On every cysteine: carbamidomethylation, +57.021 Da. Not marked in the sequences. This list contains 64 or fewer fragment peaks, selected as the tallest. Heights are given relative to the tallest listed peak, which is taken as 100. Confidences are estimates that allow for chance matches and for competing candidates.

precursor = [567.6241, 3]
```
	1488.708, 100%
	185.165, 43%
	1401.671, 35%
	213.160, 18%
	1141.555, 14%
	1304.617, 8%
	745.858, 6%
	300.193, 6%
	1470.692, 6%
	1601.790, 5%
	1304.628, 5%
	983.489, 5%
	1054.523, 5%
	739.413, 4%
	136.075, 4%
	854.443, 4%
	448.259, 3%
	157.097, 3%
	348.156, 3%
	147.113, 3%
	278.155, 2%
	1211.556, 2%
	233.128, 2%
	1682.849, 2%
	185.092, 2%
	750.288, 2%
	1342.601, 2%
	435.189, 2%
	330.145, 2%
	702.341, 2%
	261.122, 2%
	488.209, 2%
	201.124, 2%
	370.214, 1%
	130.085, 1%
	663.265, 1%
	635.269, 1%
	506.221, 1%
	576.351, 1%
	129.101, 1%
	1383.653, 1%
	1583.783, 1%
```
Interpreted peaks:
147.113  y1
278.155  y2
448.259  y4
576.351  y5
739.413  y6
370.214  y6 2+
854.443  y7
983.489  y8
1054.523  y9
1141.555  y10
1304.617  y11
1401.671  y12
1488.708  y13
1601.790  y14
213.160  b2
300.193  b3
129.101  y1-H2O
130.085  y1-NH3
1383.653  y12-H2O
1470.692  y13-H2O
1583.783  y14-H2O
185.165  a2
157.097  int. SP-CO
185.092  int. SP
201.124  int. IS
233.128  int. PY-CO
261.122  int. PY
330.145  int. SPY-H2O
348.156  int. SPY
435.189  int. SPYS
663.265  int. PYSAED
136.075  imm Y
Top candidate: VISPYSAEDYKGLMK
Probability: 0.99
Modifications: none
Chemical formula: C77H121N17O24S
Monoisotopic mass: 1699.8491 Da
Error: +0.8 ppm
Share of listed intensity explained: 92%
Bonds covered: 13 of 14
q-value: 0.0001
Precursor neutral mass: 1699.850 Da
Stretches of unproven order: G12-L13

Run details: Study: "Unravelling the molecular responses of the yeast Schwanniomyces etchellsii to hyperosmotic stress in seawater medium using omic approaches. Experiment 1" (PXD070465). The sample: organism: Schwanniomyces etchellsii; strain: CECT 11406; material: yeast cells. The peptides result from digestion with trypsin. MS instrument: TripleTOF 6600+.